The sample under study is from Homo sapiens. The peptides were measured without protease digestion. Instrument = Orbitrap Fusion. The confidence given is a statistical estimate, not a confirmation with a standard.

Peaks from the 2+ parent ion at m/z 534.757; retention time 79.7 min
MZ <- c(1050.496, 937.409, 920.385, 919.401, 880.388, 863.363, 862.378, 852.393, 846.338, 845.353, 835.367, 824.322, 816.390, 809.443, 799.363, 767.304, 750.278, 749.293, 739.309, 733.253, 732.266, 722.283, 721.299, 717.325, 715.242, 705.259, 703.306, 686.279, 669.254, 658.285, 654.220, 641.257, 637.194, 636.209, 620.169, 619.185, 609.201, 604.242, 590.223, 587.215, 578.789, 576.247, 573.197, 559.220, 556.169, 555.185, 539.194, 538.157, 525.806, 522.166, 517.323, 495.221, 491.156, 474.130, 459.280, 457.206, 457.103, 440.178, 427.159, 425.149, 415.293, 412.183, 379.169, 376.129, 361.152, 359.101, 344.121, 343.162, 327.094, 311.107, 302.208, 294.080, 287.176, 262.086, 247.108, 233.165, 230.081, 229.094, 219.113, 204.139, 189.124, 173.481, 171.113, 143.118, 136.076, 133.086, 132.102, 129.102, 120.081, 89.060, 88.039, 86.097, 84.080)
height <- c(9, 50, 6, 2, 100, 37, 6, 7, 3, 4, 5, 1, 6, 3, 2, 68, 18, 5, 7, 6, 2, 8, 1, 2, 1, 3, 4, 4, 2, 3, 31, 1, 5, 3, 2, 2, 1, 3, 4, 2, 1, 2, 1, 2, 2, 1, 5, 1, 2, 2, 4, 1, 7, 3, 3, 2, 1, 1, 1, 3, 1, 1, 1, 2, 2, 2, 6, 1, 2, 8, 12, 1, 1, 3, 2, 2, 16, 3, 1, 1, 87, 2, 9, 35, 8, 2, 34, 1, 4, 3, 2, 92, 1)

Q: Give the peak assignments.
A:
86.097,imm. L/I
88.039,imm. D
132.102,y1
136.076,imm. Y
171.113,y2-H2O
189.124,y2
229.094,int(NN)
247.108,b2-CH4SO
262.086,int(M[Oxidation]N)
302.208,y3
311.107,b2
343.162,int(NDL)
344.121,int(NND)
361.152,b3-CH4SO
376.129,int(M[Oxidation]NN)
415.293,y4
425.149,b3
457.206,int(NNDL)
491.156,int(M[Oxidation]NND)
522.166,b4-NH3
539.194,b4
590.223,b5-CH4SO
636.209,b5-H2O
637.194,b5-NH3
654.220,b5
703.306,b6-CH4SO
739.309,a6
749.293,b6-H2O
750.278,b6-NH3
767.304,b6
816.390,b7-CH4SO
852.393,a7
862.378,b7-H2O
863.363,b7-NH3
880.388,b7
919.401,b8-H2O
920.385,b8-NH3
937.409,b8

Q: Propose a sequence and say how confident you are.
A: YM[Oxidation]NNDLIGL - near certain

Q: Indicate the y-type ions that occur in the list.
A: y1, y2, y3 and y4.

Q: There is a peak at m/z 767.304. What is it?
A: The peak at m/z 767.304 comes from b6, that is, the first 6 residues (YMNNDL), charge 1+.

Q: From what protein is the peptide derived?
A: Tubulin gamma-2 chain (TUBG2, Q9NRH3), residues 248 to 256 (shared; other genes: 1).